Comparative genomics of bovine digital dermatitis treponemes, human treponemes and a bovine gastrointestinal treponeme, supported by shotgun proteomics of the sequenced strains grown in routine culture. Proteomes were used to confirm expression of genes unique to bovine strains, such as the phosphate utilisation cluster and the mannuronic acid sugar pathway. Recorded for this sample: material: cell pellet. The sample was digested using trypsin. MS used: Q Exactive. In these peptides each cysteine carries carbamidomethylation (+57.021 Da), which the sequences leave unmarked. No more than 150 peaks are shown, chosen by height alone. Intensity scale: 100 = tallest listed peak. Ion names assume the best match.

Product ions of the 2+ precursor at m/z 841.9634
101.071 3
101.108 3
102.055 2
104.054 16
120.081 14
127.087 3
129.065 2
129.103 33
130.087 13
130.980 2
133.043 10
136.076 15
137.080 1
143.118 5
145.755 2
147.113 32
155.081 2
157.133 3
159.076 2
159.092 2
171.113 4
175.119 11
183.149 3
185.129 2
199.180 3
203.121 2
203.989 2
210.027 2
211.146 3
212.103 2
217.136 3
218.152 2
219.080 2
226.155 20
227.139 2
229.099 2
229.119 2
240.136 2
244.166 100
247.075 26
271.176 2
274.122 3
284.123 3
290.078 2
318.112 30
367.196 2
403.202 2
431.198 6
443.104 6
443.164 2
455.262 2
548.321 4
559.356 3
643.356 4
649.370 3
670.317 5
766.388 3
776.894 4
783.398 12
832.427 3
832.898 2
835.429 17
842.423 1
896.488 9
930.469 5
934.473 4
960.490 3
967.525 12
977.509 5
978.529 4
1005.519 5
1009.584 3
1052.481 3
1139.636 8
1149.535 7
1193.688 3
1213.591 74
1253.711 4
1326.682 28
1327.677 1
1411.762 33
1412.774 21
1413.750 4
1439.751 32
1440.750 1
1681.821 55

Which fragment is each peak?
- 147.113: y1+ +K
- 244.166: y2+ +P
- 1139.636: y10+
- 247.075: b2+ +MD
- 318.112: b3+ +A
- 431.198: b4+ +L
- 930.469: b8+
- 1213.591: b11+ +PAD
- 1326.682: b12+ +L
- 1439.751: b13+ +L
- 129.103: y1-H2O+
- 130.087: y1-NH3+
- 226.155: y2-H2O+
- 227.139: y2-NH3+
- 219.080: a2+
- 403.202: a4+
- 1411.762: a13+
- 157.133: internal AL-CO
- 183.149: internal LP-CO
- 185.129: internal AL
- 211.146: internal LP
- 229.119: internal DL
- 284.123: internal PAD
- 101.108: imm. K
- 102.055: imm. E
- 104.054: imm. M
- 1327.677: b12+ M+1
- 1412.774: a13+ M+1
- 1440.750: b13+ M+1

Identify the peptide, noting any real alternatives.
MDALITERPADLLPK
Estimated probability: 0.99

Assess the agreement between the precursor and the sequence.
That is an error of +2.9 ppm, since the calculated m/z is 841.9609.